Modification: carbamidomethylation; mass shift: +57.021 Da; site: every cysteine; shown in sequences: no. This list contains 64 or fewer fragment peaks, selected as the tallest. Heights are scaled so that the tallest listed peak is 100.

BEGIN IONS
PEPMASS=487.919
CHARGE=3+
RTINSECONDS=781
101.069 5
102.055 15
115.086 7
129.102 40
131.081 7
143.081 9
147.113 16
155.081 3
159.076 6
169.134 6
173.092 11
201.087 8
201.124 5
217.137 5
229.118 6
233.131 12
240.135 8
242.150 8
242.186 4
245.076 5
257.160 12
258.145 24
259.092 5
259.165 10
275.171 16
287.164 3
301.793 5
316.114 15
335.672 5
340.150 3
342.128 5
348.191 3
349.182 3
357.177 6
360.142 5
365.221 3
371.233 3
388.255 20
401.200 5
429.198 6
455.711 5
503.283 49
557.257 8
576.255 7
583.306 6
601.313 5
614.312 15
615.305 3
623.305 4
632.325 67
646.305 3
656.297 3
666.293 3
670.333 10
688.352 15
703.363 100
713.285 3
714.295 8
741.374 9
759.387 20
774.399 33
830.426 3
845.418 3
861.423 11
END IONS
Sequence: LKEETSAAEDLQK (confident, 99%)
Elemental formula: C61H104N16O25
Intensity explained: 82%
Precursor neutral mass: 1460.735 Da
Interpreted peaks: Q immonium (101.069) | E immonium (102.055) | int(AA-28) (115.086) | y1-18 (129.102) | int(SA-28) (131.081) | int(AA) (143.081) | y1 (147.113) | int(SA) (159.076) | int(AE-28) (173.092) | int(AE) (201.087) | int(DL-28) (201.124) | int(DL) (229.118) | int(LQ) (242.150) | b2 (242.186) | int(ED) (245.076) | y2-18 (257.160) | y2-17 (258.145) | int(EE) (259.092) | y2 (275.171) | int(AED) (316.114) | b6-18^2 (335.672) | int(EET-18) (342.128) | int(DLQ) (357.177) | int(EET) (360.142) | b3 (371.233) | y3 (388.255) | int(AEDL) (429.198) | y4 (503.283) | b5-18 (583.306) | y5-18 (614.312) | y5 (632.325) | b6 (688.352) | y6 (703.363) | b7-18 (741.374) | b7 (759.387) | y7 (774.399) | b8 (830.426) | y8 (861.423)

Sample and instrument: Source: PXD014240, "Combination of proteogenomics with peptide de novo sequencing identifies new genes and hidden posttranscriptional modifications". The sample analysed here came from Sordaria macrospora. Sample details: strain: R19027 (wild type); genotype: wild type; genome: PRJNA391581; material: mycelium; time: 7 days; medium: BMM liquid medium; method: trypsin digestion, pH 8. Proteins were cut into peptides with trypsin.